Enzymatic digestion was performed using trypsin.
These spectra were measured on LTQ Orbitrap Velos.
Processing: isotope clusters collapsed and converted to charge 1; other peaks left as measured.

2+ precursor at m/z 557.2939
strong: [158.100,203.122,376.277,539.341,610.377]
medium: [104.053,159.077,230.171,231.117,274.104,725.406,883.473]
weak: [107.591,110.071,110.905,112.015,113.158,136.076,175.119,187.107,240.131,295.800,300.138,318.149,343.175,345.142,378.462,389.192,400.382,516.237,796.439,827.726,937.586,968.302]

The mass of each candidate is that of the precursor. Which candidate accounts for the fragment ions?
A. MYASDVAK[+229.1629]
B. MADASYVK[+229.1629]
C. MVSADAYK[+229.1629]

MVSADAYK[+229.1629], listed as C.

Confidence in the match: 99%
Peaks accounted for: 203.122 (a2), 610.377 (y3), 539.341 (y2), 376.277 (y1), 104.053 (imm. M), 883.473 (y6), 230.171 (tag ion), 725.406 (y4), 231.117 (b2), 159.077 (int. SA), 274.104 (int. SAD), 796.439 (y5), 136.076 (imm. Y), 318.149 (b3), 345.142 (int. SADA), 300.138 (b3-H2O), 187.107 (int. VS)